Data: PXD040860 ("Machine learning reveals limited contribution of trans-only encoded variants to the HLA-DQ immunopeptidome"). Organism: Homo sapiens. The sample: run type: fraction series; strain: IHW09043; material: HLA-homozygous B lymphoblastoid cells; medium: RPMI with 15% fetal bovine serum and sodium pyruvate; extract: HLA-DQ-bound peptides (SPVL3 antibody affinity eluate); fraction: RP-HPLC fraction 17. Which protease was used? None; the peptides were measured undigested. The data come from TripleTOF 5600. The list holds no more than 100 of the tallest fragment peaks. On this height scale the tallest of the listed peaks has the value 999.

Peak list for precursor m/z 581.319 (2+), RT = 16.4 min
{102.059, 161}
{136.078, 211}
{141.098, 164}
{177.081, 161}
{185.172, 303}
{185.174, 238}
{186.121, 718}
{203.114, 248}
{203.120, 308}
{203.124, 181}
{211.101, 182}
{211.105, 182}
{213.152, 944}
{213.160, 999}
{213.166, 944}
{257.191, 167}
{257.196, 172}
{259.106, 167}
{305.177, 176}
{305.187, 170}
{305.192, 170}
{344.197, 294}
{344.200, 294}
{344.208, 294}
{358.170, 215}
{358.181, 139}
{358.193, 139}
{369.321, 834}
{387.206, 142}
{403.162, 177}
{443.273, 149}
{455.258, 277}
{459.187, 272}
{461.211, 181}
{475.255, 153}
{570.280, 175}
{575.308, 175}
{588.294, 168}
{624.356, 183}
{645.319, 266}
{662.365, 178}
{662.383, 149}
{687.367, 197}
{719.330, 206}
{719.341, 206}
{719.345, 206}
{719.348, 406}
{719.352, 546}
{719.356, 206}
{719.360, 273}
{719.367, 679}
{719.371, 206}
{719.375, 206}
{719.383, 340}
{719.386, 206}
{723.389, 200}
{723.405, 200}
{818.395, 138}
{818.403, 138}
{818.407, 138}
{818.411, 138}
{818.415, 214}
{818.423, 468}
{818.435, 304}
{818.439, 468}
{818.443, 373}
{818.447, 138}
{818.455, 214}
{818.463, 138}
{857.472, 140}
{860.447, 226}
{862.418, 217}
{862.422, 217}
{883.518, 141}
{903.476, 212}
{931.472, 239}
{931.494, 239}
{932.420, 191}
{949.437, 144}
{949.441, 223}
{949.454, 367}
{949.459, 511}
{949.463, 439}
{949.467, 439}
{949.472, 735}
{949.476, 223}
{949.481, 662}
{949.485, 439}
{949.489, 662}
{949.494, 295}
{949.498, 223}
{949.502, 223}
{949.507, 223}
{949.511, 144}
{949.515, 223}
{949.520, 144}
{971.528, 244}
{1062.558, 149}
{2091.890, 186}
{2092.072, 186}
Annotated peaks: 177.081 -> y2 | 185.172 -> a2 | 213.160 -> b2 | 305.177 -> y3 | 344.197 -> y4-18 | 344.200 -> b3 | 443.273 -> b4 | 475.255 -> y11^2+ | 575.308 -> y7 | 645.319 -> y8-17 | 662.365 -> y8 | 719.367 -> y9 | 818.435 -> y10 | 857.472 -> b10 | 931.472 -> y11-18 | 932.420 -> y11-17 | 949.476 -> y11 | 1062.558 -> y12
What it could be:
1) VIMVGSGGVGKSA (0.99)
Modified residues: none
Elemental formula: C49H88N14O16S
Theoretical neutral mass: 1160.6223 Da
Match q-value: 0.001
Observed mass: 1160.623 Da